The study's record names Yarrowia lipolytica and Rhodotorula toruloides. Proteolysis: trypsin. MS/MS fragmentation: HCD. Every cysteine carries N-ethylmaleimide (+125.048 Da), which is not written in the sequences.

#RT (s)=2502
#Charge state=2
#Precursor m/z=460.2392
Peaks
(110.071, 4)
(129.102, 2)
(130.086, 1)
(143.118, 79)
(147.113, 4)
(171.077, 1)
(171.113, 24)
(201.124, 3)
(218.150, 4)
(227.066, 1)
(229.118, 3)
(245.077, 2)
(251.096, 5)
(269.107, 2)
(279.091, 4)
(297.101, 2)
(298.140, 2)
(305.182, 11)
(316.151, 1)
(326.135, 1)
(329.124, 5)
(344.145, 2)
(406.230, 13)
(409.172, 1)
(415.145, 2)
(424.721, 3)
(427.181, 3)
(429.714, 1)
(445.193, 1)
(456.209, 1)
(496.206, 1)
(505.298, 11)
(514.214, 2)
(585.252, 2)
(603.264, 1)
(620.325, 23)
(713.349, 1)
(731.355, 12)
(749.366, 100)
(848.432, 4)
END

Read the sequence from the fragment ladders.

The neutral mass calculated from the precursor m/z 460.2392 and charge 2+ is 918.464 Da.

y series | from C-terminus | start H2O + H+ (19.018):
y1 147.113: +128.095 = K
y2 218.150: +71.037 = A
y3 305.182: +87.032 = S
y4 406.230: +101.048 = T
y5 505.298: +99.068 = V
y6 620.325: +115.027 = D
y7 749.366: +129.041 = E
y8 848.432: +99.066 = V
The last y ion falls 71.04 short of MH+, which corresponds to A

The peptide assignment is AVEDVTSAK, for which the calculated mass is 918.466 Da.

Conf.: confident, 99%
Peaks accounted for: y1 at 147.113 | y2 at 218.150 | y3 at 305.182 | y4 at 406.230 | y5 at 505.298 | y6 at 620.325 | y7 at 749.366 | y8 at 848.432 | y8++ at 424.721 | b2 at 171.113 | y1-H2O at 129.102 | y1-NH3 at 130.086 | y2-NH3 at 201.124 | y7-H2O at 731.355 | a2 at 143.118 | int ED-H2O at 227.066 | int VE at 229.118 | int ED at 245.077 | int DVT-H2O at 298.140 | int DVT at 316.151 | int VED-H2O at 326.135 | int VED at 344.145 | int EDVT at 445.193